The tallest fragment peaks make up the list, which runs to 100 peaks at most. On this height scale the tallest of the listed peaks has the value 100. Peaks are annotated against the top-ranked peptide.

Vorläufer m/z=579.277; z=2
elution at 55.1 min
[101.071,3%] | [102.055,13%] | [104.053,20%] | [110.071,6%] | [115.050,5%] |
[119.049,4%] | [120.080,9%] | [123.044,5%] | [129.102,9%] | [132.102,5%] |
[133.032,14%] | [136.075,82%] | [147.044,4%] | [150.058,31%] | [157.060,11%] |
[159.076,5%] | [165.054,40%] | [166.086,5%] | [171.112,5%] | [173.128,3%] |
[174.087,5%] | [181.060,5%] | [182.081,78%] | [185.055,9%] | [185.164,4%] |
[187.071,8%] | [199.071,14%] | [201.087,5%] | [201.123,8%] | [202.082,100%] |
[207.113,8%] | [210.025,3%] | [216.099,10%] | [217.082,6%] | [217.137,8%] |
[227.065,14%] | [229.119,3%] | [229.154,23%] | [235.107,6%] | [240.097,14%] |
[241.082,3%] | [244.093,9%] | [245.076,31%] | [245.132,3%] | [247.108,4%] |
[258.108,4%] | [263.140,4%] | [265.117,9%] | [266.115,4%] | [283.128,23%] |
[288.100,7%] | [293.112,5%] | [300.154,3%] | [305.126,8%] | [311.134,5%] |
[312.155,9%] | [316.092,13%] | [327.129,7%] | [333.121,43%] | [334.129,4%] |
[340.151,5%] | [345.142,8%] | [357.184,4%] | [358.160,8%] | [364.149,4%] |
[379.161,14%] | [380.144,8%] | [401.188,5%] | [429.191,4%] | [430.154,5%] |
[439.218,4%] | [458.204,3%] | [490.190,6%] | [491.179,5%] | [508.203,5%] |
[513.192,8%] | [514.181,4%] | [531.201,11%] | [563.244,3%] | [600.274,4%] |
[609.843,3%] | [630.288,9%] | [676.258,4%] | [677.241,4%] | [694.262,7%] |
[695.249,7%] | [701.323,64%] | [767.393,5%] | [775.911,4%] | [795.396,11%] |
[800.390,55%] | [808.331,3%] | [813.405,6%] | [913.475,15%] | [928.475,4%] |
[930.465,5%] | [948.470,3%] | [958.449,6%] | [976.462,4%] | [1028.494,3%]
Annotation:
* 182.081 = y1
* 345.142 = y2
* 630.288 = y4
* 701.323 = y5
* 800.390 = y6
* 913.475 = y7
* 1028.494 = y8
* 245.076 = b2
* 358.160 = b3
* 813.405 = b7
* 976.462 = b8
* 227.065 = b2-H2O
* 340.151 = b3-H2O
* 439.218 = b4-H2O
* 795.396 = b7-H2O
* 958.449 = b8-H2O
* 102.055 = a1
* 217.082 = a2
* 948.470 = a8
* 357.184 = ARE internal
* 136.075 = Y immonium
Leading candidate: EDIVAREYY (secure)
Modified residues: none; Molecular formula: C52H76N12O18; Calculated mass: 1156.5401 Da; Share of listed intensity explained: 37%; Cleavages seen: 7 of 8; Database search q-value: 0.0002; Neutral mass: 1156.539 Da

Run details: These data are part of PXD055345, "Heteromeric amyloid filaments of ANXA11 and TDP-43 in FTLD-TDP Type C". Sample species: Homo sapiens. Sample conditions: material: prefrontal cortex, sarkosyl-insoluble filament extract; clinical group: FTLD-TDP type C; extract: sarkosyl-insoluble, chymotrypsin digest; fraction: 1. Digestion: chymotrypsin. Mass spectrometer: Q Exactive Plus. Fragmentation method: HCD.